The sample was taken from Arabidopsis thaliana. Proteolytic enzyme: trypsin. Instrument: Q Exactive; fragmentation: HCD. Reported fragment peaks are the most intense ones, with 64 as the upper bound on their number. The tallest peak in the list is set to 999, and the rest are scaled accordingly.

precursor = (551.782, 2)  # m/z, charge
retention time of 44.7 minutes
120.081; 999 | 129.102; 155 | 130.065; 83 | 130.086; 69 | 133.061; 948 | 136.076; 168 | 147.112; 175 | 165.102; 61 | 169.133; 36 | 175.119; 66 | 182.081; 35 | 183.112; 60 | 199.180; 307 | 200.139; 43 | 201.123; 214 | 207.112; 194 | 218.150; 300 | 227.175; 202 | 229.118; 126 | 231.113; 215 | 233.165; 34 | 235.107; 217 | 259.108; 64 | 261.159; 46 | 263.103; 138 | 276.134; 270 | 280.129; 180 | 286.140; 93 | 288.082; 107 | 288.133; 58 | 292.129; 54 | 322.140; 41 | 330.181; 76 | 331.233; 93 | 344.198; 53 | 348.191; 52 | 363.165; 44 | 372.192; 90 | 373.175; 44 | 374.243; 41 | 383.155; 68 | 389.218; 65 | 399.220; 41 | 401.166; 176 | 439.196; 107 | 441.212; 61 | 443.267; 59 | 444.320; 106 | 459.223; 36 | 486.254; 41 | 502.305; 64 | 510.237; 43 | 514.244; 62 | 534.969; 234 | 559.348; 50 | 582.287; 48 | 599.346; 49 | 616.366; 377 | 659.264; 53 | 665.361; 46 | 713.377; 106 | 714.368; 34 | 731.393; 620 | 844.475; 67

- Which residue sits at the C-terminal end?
  N, asparagine.

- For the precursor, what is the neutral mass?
  First m/z − 1.00728, then × 2: 1101.549 Da.

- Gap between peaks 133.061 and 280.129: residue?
  The match is phenylalanine (F): gap 147.068, residue mass 147.068.

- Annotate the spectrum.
  y1 +N: 133.061
y2 +F: 280.129
b2 +LI: 227.175
b3 +F: 374.243
b4 +Q: 502.305
b5 +Y: 665.361
y2-NH3: 263.103
a2: 199.180
int(YAS): 322.140
int(QYA): 363.165
int(IFQ): 389.218
int(FQY): 439.196
int(FQYA): 510.237
imm. F: 120.081
imm. Y: 136.076

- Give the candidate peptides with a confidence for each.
  LIFQYASFN [0.99]